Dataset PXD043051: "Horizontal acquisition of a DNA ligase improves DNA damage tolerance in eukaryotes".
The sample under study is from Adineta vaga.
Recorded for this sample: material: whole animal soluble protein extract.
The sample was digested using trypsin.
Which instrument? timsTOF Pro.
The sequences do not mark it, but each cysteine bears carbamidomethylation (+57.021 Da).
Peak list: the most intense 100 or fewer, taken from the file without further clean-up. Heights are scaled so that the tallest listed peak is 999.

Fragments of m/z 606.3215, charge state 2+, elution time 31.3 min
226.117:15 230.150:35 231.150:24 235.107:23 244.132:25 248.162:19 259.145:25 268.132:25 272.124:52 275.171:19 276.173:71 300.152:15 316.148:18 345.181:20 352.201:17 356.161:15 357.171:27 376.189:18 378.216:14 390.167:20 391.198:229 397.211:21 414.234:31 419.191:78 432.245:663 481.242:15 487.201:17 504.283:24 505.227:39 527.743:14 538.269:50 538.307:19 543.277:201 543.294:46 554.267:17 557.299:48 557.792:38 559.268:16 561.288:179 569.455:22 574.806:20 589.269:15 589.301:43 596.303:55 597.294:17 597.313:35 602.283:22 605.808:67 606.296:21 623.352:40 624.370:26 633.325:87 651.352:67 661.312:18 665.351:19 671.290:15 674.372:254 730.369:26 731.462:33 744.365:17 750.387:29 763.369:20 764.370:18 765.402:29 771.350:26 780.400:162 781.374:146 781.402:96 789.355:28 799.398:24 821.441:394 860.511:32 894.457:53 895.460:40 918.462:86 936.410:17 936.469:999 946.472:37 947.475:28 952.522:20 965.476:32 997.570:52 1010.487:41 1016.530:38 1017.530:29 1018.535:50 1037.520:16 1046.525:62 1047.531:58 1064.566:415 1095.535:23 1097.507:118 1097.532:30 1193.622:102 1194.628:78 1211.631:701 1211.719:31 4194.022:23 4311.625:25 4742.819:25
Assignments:
* 248.162 = y2
* 432.245 = y4
* 561.288 = y5
* 674.372 = y6
* 821.441 = y7
* 936.469 = y8
* 1064.566 = y9
* 276.173 = b2
* 391.198 = b3
* 538.269 = b4
* 651.352 = b5
* 780.400 = b6
* 230.150 = y2-18
* 414.234 = y4-18
* 543.277 = y5-18
* 918.462 = y8-18
* 259.145 = b2-17
* 763.369 = b6-17
* 946.472 = b8-18
* 623.352 = a5
* 1211.631 = prec
* 376.189 = int. DFI
* 504.283 = int. KDFI
* 505.227 = int. DFIE
* 764.370 = b6-17 13C
* 781.402 = b6 13C
* 947.475 = b8-18 13C
First choice: FKDFIEPSTK
Confidence: high, 99%
PTMs: none
Intensity explained: 66%
Backbone bonds with an ion: 7 of 9
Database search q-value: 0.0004
Order not shown by the fragments: P7-S8, T9-K10
Likely also present: LTHESVTIALK/2 at m/z 606.35, with b3 352.201, b4 481.242, y8 860.511, y9 997.570